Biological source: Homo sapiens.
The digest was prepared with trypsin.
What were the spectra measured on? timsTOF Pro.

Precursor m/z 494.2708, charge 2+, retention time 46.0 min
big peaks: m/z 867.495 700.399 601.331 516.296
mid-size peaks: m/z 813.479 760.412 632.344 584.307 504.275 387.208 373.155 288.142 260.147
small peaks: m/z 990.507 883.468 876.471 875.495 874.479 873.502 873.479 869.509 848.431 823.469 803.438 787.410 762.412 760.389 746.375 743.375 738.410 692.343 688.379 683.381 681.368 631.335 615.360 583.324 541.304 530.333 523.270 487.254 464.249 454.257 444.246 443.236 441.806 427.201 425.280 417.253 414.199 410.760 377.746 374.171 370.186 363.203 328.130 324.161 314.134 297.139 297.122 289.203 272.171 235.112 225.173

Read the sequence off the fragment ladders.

The 2+ precursor at m/z 494.2708 corresponds to a neutral mass of 986.527 Da.

The y ions, taken from the C-terminus, build up from water plus a proton (19.018):
y 417.253: +398.235 = a stretch that the mass alone does not identify
y 504.275: +87.022 = S
y 601.331: +97.056 = P
y 700.399: +99.068 = V
y 813.479: +113.080 = L/I
Whole peptide (MH+) minus the last y ion: 174.06 = C(+71.04)

b ladder, read from the N-terminal end, beginning with a proton (1.007):
b2 288.142: +287.135 = a mass that would fit C(+71.04) + L/I, or M + R, or T + W
b3 387.208: +99.066 = V

Sequence with mass gaps: C[Propionamide]LVPS(398.235 Da). Each L may be isoleucine.

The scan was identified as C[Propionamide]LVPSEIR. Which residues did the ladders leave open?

398.235: EIR, 398.228 by calculation
The peptide's calculated mass is 986.522 Da.

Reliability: 99%
Assignments:
601.33 → y5
700.40 → y6
260.15 → a2
813.48 → y7
584.31 → y5-NH3
504.28 → y4
387.21 → b3
288.14 → b2
314.13 → PSE internal
583.32 → y5-H2O
487.25 → y4-NH3
417.25 → y3
683.38 → y6-NH3